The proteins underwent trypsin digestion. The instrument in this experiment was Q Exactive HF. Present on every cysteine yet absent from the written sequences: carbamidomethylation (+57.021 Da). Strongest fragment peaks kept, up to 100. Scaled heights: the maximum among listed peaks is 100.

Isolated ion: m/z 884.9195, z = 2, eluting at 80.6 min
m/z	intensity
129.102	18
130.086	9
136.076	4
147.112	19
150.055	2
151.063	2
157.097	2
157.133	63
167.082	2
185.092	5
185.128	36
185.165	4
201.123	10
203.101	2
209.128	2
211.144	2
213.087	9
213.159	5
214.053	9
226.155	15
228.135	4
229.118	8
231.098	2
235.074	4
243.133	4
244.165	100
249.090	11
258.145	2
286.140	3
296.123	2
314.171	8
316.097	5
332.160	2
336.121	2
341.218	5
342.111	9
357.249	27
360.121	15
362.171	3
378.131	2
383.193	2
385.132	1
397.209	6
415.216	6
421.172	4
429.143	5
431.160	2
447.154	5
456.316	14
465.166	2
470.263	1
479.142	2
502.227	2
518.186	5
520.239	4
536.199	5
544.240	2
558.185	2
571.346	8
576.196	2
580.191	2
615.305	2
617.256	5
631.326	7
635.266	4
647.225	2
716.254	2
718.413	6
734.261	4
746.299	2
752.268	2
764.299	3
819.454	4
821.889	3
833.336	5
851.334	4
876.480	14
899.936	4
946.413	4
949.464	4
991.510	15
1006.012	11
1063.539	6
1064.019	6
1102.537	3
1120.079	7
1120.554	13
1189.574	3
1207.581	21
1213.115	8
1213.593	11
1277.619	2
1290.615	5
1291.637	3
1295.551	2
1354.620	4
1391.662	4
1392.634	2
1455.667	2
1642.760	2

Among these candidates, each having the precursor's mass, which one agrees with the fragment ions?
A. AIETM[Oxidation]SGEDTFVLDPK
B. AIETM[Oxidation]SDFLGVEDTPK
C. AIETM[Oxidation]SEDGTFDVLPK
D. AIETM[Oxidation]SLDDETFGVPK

The answer is C. The b and y ions that match come to 13 for A, 10 for B, 16 for C and 9 for D.

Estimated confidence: secure, 99%
Fragment matches:
- y2, 244.17
- a2, 157.13
- b2, 185.13
- y3, 357.25
- y11, 1207.58
- y1, 147.11
- y1-H2O, 129.10
- internal-ETM[Oxidation]-H2O, 360.12
- y9, 991.51
- y2-H2O, 226.16
- y4, 456.32
- y8, 876.48
- y10, 1120.55
- internal-TM[Oxidation], 249.09
- y1-NH3, 130.09
- internal-ET-H2O, 213.09
- y5, 571.35
- b3, 314.17
- b4-H2O, 397.21
- b4, 415.22
- y6, 718.41
- y12-CH4SO, 1290.62
- internal-VL, 213.16
- internal-DGTF, 421.17
- internal-VL-CO, 185.17
- y12, 1354.62
- y13-CH4SO, 1391.66
- internal-M[Oxidation]S, 235.07
- internal-IE, 243.13
- y7, 819.45
- y11-H2O, 1189.57
- internal-FDV, 362.17
- y10-H2O, 1102.54
- y12-CH4SO iso1, 1291.64
- internal-ET, 231.10
- internal-TM[Oxidation]S, 336.12
- b5-H2O, 544.24
- y13, 1455.67
- internal-M[Oxidation]SED, 479.14
- internal-ETM[Oxidation], 378.13
- internal-ETM[Oxidation]S, 465.17
- internal-LP, 211.14
- internal-ET-CO, 203.10